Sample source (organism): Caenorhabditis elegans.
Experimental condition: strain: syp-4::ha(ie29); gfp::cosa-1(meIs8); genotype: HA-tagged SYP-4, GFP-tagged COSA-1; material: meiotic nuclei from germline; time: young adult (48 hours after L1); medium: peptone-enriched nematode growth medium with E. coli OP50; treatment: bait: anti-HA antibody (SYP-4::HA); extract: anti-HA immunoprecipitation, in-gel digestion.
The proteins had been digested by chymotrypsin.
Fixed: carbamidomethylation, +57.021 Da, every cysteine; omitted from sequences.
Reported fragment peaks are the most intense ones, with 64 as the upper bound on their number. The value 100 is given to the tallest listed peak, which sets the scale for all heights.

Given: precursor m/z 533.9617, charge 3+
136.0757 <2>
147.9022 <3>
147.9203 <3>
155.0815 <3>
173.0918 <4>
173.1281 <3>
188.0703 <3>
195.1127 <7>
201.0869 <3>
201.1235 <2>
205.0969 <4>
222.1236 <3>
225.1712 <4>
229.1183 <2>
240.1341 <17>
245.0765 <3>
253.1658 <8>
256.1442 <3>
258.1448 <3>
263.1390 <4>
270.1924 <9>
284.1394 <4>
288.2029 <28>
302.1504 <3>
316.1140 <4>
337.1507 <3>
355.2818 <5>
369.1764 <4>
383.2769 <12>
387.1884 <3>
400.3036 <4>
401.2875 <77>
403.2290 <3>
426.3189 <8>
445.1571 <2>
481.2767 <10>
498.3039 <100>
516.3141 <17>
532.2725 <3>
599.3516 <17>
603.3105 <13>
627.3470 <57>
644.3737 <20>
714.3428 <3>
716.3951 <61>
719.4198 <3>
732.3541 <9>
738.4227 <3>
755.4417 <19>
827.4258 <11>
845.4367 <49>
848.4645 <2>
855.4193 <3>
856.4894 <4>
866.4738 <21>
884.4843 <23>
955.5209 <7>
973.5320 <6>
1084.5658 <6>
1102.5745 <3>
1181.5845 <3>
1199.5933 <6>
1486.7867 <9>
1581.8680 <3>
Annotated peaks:
mz,ion
288.2029,y2+ +RL
401.2875,y3+ +I
516.3141,y4+ +D
716.3951,y6+ +AE
845.4367,y7+ +E
973.5320,y8+ +K
1102.5745,y9+ +E
270.1924,b2+ +RL
383.2769,b3+ +L
498.3039,b4+ +D
627.3470,b5+ +E
755.4417,b6+ +K
884.4843,b7+ +E
955.5209,b8+ +A
1084.5658,b9+ +E
1199.5933,b10+ +D
827.4258,y7-H2O+
253.1658,b2-NH3+
481.2767,b4-NH3+
866.4738,b7-H2O+
1181.5845,b10-H2O+
355.2818,a3+
599.3516,a5+
856.4894,a7+
173.0918,int. EA-CO
201.0869,int. EA
201.1235,int. LD-CO
229.1183,int. LD
240.1341,int. EK-H2O
245.0765,int. DE
258.1448,int. EK
316.1140,int. AED
369.1764,int. EKE-H2O
387.1884,int. EKE
445.1571,int. EAED
First choice: RLLDEKEAEDIRL
Confidence: 99%
Theoretical neutral mass: 1598.8628 Da | Error: +0.3 ppm | Intensity explained: 81% | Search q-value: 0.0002 | Source protein: Putative zinc finger matrin-type protein snu-23 (snu-23, P34670) | Order not fixed by the main ion series: R1-L2, R12-L13